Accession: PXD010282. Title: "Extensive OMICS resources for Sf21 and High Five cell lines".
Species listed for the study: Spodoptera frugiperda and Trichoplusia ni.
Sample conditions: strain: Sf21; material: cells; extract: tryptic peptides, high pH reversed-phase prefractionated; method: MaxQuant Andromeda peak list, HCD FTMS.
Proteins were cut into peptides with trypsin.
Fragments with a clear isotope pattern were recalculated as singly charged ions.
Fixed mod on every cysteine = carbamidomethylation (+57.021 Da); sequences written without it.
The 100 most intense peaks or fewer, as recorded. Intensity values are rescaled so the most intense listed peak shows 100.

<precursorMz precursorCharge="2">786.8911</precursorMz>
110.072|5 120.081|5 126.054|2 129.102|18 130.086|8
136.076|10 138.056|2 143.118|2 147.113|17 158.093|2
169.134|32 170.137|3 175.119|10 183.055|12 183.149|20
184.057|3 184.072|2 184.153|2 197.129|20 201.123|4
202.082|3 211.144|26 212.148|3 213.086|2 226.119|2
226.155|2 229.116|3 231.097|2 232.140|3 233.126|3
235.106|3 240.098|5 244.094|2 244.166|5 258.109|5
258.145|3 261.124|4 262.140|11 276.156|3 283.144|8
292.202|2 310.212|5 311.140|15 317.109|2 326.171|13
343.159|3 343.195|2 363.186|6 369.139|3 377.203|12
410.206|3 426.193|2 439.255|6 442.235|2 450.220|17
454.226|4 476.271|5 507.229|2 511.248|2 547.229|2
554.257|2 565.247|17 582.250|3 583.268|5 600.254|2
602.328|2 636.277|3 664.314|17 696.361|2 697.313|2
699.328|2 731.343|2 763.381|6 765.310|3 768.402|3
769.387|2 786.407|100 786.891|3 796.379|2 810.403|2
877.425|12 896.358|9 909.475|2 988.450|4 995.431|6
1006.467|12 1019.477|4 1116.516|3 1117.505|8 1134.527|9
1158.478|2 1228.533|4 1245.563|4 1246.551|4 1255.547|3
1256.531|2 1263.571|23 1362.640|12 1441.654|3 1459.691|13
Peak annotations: y1 at 147.113, y2 at 262.140, y3 at 363.186, y4 at 450.220, y5 at 565.247, y6 at 664.314, y7 at 763.381, y8 at 877.425, y9 at 1006.467, y10 at 1134.527, y11 at 1263.571, y12 at 1362.640, y13 at 1459.691, b2 at 211.144, b3 at 310.212, b4 at 439.255, b6 at 696.361, b7 at 810.403, b8 at 909.475, y1-H2O at 129.102, y1-NH3 at 130.086, y9-H2O at 988.450, y10-H2O at 1116.516, y10-NH3 at 1117.505, y11-H2O at 1245.563, y11-NH3 at 1246.551, b3-H2O at 292.202, a2 at 183.149, precursor^2 at 786.891, internal PV-CO at 169.134, internal PV at 197.129, internal VE-CO at 201.123, internal VE at 229.116, internal EQ-H2O at 240.098, internal EN at 244.094, internal EQ at 258.109, internal PVE at 326.171, internal ENV at 343.159, internal PVEQ at 454.226, internal PVEQE at 583.268, internal PVEQEN at 697.313, internal PV-CO isotope at 170.137, a2 isotope at 184.153, b2 isotope at 212.148
Candidate sequences:
#1 LPVEQENVVDSTDK (0.99)
Formula: C66H109N17O27
Theoretical neutral mass: 1571.7679 Da
Precursor error: -0.1 ppm
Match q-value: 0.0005
Neutral mass: 1571.768 Da
Termini: one end was not made by the enzyme
Order taken from the database: none